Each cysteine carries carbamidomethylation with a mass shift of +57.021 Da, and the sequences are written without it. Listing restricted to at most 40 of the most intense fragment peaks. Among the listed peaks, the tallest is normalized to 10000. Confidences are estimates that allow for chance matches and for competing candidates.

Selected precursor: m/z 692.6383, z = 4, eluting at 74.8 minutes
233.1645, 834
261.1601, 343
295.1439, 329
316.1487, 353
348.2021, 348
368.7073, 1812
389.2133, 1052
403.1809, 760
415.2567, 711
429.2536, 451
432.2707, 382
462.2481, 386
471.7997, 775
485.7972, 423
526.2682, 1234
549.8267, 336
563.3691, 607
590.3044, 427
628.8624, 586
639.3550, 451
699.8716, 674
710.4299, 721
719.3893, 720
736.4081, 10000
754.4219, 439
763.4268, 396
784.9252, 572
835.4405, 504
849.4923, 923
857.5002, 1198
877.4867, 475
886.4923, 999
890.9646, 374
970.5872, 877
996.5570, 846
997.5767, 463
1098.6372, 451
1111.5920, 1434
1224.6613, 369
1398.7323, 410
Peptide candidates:
1. ALKHLFFIQTGISSIDFIPLHNQK, confident, 99%
Modifications: none | Elemental formula: C131H203N33O33 | Bond coverage: 16 of 23 | Species: Mus musculus | Neutral mass: 2766.524 Da | Order not shown by the fragments: A1-L5, N22-K24
Peak assignments:
int(LF-CO) 233.16
int(LF) 261.16
int(FF) 295.14
int(SID) 316.15
int(PLH) 348.20
y6 2+ 368.71
y3 389.21
int(SSID) 403.18
b7 2+ 429.25
b4-H2O 432.27
int(PLHN) 462.25
b8 2+ 485.80
y4 526.27
b9 2+ 549.83
b5 563.37
int(PLHNQ) 590.30
b11 2+ 628.86
y5 639.36
y12 2+ 699.87
b6 710.43
y6-NH3 719.39
y6 736.41
b14-H2O 2+ 763.43
y14 2+ 784.93
y15 2+ 835.44
y7 849.49
b7 857.50
b16-H2O 2+ 877.49
b16 2+ 886.49
y16-NH3 2+ 890.96
b8 970.59
y8 996.56
b9 1098.64
y9 1111.59
y10 1224.66
y12 1398.73

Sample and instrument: This one is from Mus musculus. Sample conditions: material: macrophages; treatment: lipopolysaccharide; extract: K-ε-GG ubiquitin remnant peptide enrichment. Proteolysis: trypsin. Instrument = Q Exactive; fragmentation = HCD.